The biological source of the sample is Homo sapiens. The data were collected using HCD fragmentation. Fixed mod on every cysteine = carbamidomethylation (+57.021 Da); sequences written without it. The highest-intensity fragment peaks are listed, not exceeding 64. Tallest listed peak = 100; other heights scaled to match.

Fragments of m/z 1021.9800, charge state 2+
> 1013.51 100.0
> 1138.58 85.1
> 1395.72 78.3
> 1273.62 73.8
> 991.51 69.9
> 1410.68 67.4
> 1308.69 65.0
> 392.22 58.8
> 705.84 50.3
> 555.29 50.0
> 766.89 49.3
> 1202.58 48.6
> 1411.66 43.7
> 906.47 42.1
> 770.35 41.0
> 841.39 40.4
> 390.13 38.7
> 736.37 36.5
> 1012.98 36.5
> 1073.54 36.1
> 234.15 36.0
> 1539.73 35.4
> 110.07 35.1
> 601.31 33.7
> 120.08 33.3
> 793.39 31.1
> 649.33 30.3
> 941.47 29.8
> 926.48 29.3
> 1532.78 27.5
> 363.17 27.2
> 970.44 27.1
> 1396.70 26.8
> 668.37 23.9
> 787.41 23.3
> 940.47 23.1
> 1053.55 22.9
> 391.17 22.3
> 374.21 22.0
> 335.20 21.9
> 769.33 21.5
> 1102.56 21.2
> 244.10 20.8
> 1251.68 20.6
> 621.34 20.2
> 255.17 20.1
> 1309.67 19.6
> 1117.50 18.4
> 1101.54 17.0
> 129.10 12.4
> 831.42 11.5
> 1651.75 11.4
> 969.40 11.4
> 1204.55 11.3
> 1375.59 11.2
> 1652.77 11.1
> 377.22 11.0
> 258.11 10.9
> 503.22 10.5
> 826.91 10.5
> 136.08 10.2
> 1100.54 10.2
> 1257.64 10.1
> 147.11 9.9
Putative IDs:
1. AGDFIEHAEFSGNLYGTSK: 0.99
Modified residues: none
Calculated mass: 2041.9381 Da
Explained intensity: 46%
Backbone bonds with an ion: 15 of 18
Observed mass: 2041.945 Da
Order not fixed by the main ion series: A1-D3, G12-N13
Fragment matches:
> 1013.51 100.0 n/a
> 1138.58 85.1 n/a
> 1395.72 78.3 n/a
> 1273.62 73.8 y12
> 991.51 69.9 n/a
> 1410.68 67.4 y13
> 1308.69 65.0 n/a
> 392.22 58.8 y4
> 705.84 50.3 y13(2+)
> 555.29 50.0 y5
> 766.89 49.3 n/a
> 1202.58 48.6 y11
> 1411.66 43.7 n/a
> 906.47 42.1 n/a
> 770.35 41.0 b7
> 841.39 40.4 b8
> 390.13 38.7 n/a
> 736.37 36.5 n/a
> 1012.98 36.5 parent-18(2+)
> 1073.54 36.1 y10
> 234.15 36.0 y2
> 1539.73 35.4 y14
> 110.07 35.1 immonium H
> 601.31 33.7 n/a
> 120.08 33.3 immonium F
> 793.39 31.1 n/a
> 649.33 30.3 n/a
> 941.47 29.8 n/a
> 926.48 29.3 y9
> 1532.78 27.5 n/a
> 363.17 27.2 a4
> 970.44 27.1 b9
> 1396.70 26.8 n/a
> 668.37 23.9 y6
> 787.41 23.3 n/a
> 940.47 23.1 n/a
> 1053.55 22.9 n/a
> 391.17 22.3 b4
> 374.21 22.0 y4-18
> 335.20 21.9 y3
> 769.33 21.5 n/a
> 1102.56 21.2 n/a
> 244.10 20.8 b3
> 1251.68 20.6 n/a
> 621.34 20.2 n/a
> 255.17 20.1 n/a
> 1309.67 19.6 n/a
> 1117.50 18.4 b10
> 1101.54 17.0 n/a
> 129.10 12.4 y1-18
> 831.42 11.5 n/a
> 1651.75 11.4 b15
> 969.40 11.4 n/a
> 1204.55 11.3 b11
> 1375.59 11.2 b13
> 1652.77 11.1 n/a
> 377.22 11.0 n/a
> 258.11 10.9 n/a
> 503.22 10.5 n/a
> 826.91 10.5 y15(2+)
> 136.08 10.2 immonium Y
> 1100.54 10.2 n/a
> 1257.64 10.1 n/a
> 147.11 9.9 y1